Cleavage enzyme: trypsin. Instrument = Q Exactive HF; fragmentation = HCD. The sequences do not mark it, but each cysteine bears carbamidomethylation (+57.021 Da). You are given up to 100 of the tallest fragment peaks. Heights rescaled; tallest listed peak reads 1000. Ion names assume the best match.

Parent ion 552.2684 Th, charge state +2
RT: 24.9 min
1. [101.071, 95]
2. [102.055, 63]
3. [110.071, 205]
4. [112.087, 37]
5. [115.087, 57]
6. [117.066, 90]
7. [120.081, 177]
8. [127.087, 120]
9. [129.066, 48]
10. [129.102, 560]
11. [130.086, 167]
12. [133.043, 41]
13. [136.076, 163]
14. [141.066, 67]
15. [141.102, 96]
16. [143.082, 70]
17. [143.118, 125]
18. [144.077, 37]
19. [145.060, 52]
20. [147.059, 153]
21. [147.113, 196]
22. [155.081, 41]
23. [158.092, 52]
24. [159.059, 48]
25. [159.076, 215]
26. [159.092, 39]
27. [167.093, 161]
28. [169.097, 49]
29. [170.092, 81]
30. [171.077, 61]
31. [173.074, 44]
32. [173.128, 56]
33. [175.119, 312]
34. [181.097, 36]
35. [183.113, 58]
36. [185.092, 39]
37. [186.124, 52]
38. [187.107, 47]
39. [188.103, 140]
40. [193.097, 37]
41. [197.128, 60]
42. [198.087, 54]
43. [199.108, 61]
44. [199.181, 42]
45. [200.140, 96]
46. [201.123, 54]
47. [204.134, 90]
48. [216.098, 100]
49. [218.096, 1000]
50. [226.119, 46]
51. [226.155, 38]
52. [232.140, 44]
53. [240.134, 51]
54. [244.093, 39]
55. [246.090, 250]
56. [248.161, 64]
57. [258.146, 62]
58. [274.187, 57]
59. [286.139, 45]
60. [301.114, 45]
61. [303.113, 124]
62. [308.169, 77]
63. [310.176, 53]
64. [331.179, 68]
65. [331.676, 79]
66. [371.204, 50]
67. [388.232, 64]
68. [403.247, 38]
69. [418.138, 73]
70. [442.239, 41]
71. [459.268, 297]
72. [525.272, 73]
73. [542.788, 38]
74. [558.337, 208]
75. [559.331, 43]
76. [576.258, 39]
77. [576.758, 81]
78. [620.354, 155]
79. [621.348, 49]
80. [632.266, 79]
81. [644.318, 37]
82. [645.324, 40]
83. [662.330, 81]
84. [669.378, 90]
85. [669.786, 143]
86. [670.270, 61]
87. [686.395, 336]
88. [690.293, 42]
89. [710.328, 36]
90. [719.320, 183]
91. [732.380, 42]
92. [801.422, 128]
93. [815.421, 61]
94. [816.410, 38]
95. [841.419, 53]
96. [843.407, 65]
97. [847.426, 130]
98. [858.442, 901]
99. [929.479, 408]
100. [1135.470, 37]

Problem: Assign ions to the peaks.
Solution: {"101.071": "immonium Q", "112.087": "immonium R-NH3", "129.066": "int. AG", "147.059": "a1+", "158.092": "y1-NH3+", "175.119": "y1+", "216.098": "int. DQ-CO", "218.096": "a2+", "244.093": "int. DQ", "246.090": "b2+", "274.187": "y2+", "301.114": "int. GDQ", "303.113": "b3+", "371.204": "y3-NH3+", "388.232": "y3+", "418.138": "b4+", "442.239": "y4-NH3+", "459.268": "y4+", "558.337": "y5+", "686.395": "y6+", "801.422": "y7+", "841.419": "y8-NH3+", "858.442": "y8+", "929.479": "y9+"}

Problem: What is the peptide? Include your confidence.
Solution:
#1 [+43.0058]-MAGDQVANVR [fairly confident]

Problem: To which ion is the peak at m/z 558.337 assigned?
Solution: The peak at m/z 558.337 is the ion y5+, which here means the last 5 residues (VANVR), charge 1+.